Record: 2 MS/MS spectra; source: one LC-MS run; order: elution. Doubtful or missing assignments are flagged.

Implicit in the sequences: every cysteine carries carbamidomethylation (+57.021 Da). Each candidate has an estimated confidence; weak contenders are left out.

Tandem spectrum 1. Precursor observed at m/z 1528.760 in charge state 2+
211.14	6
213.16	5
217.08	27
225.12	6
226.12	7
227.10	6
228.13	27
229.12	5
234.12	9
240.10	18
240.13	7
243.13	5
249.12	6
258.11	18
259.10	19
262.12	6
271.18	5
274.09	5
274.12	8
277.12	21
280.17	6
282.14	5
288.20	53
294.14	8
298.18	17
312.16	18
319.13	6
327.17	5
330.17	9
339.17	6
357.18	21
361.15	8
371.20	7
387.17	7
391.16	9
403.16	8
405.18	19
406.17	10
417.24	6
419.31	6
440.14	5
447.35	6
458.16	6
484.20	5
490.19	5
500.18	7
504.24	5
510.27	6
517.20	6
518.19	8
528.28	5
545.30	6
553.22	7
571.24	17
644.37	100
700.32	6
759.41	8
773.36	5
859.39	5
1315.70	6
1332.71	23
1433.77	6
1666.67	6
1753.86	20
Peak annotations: {"288.20": "y_2 +LR", "417.24": "y_3 +E", "545.30": "y_4 +Q", "644.37": "y_5 +V", "759.41": "y_6 +D", "1332.71": "y_11", "1433.77": "y_12 +T", "217.08": "b_2 +SE", "330.17": "b_3 +L", "271.18": "y_2-NH3", "528.28": "y_4-NH3", "1315.70": "y_11-NH3", "312.16": "b_3-H2O", "571.24": "b_6-NH3", "259.10": "int(SGN)", "280.17": "int(PTV-H2O)", "298.18": "int(PTV)", "339.17": "int(EQV-H2O)", "357.18": "int(EQV)", "387.17": "int(FEQ-H2O)", "391.16": "int(NFE)", "405.18": "int(FEQ)"}
Candidate sequences: {"SELSGNFEQVIVGMMTPTVLYDVQELR via the M+1 peak": 0.80, "SELSGN(deam)FEQVIVGMMTPTVLYDVQELR": 0.05, "another sequence or form": 0.15}
The 1 Da shift has two readings: isotope or deamidation.

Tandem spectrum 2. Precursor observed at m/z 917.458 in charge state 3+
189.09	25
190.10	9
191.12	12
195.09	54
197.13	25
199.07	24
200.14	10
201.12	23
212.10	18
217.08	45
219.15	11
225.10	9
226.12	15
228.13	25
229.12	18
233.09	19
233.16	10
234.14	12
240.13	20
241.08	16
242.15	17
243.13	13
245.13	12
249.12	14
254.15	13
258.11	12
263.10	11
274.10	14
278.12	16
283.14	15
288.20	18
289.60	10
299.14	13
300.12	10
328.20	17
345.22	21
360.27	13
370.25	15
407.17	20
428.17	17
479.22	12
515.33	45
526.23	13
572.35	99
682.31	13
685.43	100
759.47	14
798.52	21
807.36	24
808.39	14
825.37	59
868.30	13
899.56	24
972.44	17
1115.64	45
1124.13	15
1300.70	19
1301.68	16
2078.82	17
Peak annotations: {"288.20": "y_2 +LR", "345.22": "y_3 +G", "515.33": "y_5 +GL", "572.35": "y_6 +G", "685.43": "y_7 +L", "798.52": "y_8 +I", "899.56": "y_9 +T", "1115.64": "y_11 +SE", "195.09": "b_2 +GH", "825.37": "b_8", "972.44": "b_9 +F", "328.20": "y_3-NH3", "278.12": "b_3-H2O", "407.17": "b_4-H2O", "807.36": "b_8-H2O", "189.09": "int(DT-CO)", "199.07": "int(DT-H2O)", "201.12": "int(ID-CO)", "217.08": "int(DT)", "228.13": "int(LGG)", "229.12": "int(ID)", "243.13": "int(EI)", "274.10": "int(SEG)"}
Candidate sequences: {"GHTEIDTAFVYSEGQSETILGGLGLR": 0.60, "GHTEIDTAFLYSDGQSETILGGLGLR": 0.30}
The fragments do not clearly separate these candidates.

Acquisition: The sample under study is from Homo sapiens. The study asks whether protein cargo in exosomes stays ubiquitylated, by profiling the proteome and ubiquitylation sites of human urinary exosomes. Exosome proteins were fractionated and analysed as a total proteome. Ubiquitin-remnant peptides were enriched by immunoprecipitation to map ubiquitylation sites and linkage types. Sample details: material: urinary exosomes. Digested with trypsin. The method of fragmentation was HCD.